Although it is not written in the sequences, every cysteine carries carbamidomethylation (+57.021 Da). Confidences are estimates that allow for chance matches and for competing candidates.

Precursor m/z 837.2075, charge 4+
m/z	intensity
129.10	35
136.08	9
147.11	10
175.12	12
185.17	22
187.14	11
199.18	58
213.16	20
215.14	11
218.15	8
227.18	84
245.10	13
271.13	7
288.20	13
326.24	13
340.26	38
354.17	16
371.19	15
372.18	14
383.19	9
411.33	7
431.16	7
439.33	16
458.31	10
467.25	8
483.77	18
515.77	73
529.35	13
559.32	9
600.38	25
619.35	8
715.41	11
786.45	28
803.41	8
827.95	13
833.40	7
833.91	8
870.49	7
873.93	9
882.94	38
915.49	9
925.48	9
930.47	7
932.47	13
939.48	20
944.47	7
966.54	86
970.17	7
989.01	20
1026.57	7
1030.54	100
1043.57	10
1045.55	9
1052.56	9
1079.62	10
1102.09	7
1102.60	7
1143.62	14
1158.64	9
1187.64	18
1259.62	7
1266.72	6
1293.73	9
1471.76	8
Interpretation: ILIVITDGKKEGDSLDYKDVIPM[+15.9949]ADAAGIIR
Estimated confidence: probable, 90%
Precursor error: +3.2 ppm
Explained intensity: 67%
Backbone bonds with an ion: 14 of 30
Protein match: Integrin alpha-X (ITGAX, P20702)
Position in protein: 253-283
Measured neutral mass: 3344.801 Da
Matched peaks:
129.10	35	unknown
136.08	9	imm. Y
147.11	10	unknown
175.12	12	y1
185.17	22	internal IV-28
187.14	11	internal IT-28
199.18	58	a2
213.16	20	internal IV
215.14	11	internal IT
218.15	8	unknown
227.18	84	b2
245.10	13	internal PM[+15.9949]
271.13	7	unknown
288.20	13	y2
326.24	13	internal LIV
340.26	38	b3
354.17	16	unknown
371.19	15	unknown
372.18	14	unknown
383.19	9	unknown
411.33	7	a4
431.16	7	internal PM[+15.9949]AD
439.33	16	b4
458.31	10	y4
467.25	8	y9(2+)
483.77	18	y10-64(2+)
515.77	73	y10(2+)
529.35	13	y5
559.32	9	unknown
600.38	25	y6
619.35	8	unknown
715.41	11	y7
786.45	28	y8
803.41	8	unknown
827.95	13	unknown
833.40	7	unknown
833.91	8	unknown
870.49	7	unknown
873.93	9	unknown
882.94	38	unknown
915.49	9	unknown
925.48	9	unknown
930.47	7	unknown
932.47	13	unknown
939.48	20	unknown
944.47	7	unknown
966.54	86	y10-64
970.17	7	unknown
989.01	20	unknown
1026.57	7	unknown
1030.54	100	y10
1043.57	10	b19-18(2+)
1045.55	9	unknown
1052.56	9	b19(2+)
1079.62	10	y11-64
1102.09	7	unknown
1102.60	7	unknown
1143.62	14	y11
1158.64	9	b21(2+)
1187.64	18	unknown
1259.62	7	unknown
1266.72	6	unknown
1293.73	9	y13-64
1471.76	8	unknown

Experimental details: The sample analysed here came from Homo sapiens. The sample: clinical group: histologically normal; time: adult; material: natural killer cells; extract: basic reversed-phase peptide fractionation; method: basic reversed-phase fractionation, LTQ Orbitrap Elite; fraction: 28. Protein digestion was performed with trypsin. How were the ions fragmented? By HCD.